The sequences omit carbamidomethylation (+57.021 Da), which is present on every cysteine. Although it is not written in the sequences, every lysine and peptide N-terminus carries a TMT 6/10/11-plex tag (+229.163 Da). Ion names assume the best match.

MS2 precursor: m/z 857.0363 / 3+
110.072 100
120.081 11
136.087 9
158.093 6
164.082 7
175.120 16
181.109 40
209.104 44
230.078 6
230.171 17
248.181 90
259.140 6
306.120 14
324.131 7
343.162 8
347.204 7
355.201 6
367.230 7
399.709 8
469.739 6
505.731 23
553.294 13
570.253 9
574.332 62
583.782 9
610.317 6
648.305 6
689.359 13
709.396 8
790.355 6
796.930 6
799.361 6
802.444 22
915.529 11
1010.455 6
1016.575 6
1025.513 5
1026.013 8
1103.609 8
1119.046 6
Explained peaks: 175.120: y1 +R | 347.204: y3 +AT | 574.332: y5 +NL | 689.359: y6 +D | 802.444: y7 +L | 915.529: y8 +I | 1016.575: y9 +T | 1103.609: y10 +S | 367.230: b1 +H | 553.294: b3 +AD | 610.317: b4 +G | 158.093: y1-NH3 | 259.140: y2-NH3 | 230.078: internal DN | 343.162: internal LDN | 110.072: H immonium | 120.081: F immonium | 230.171: tag ion
First choice: HADGS(ph)FS(ph)DEMSTILDNLATR - leaning; HADGS(ph)FSDEMS(ph)TILDNLATR - doubtful; HADGSFS(ph)DEMS(ph)TILDNLATR - doubtful
Protein: Pro-glucagon (Gcg, P55095) | Protein positions: 146-165 | Species: Mus musculus

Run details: The sample was obtained from Mus musculus. Sample details: strain: C57BL/6J; material: pancreatic islets.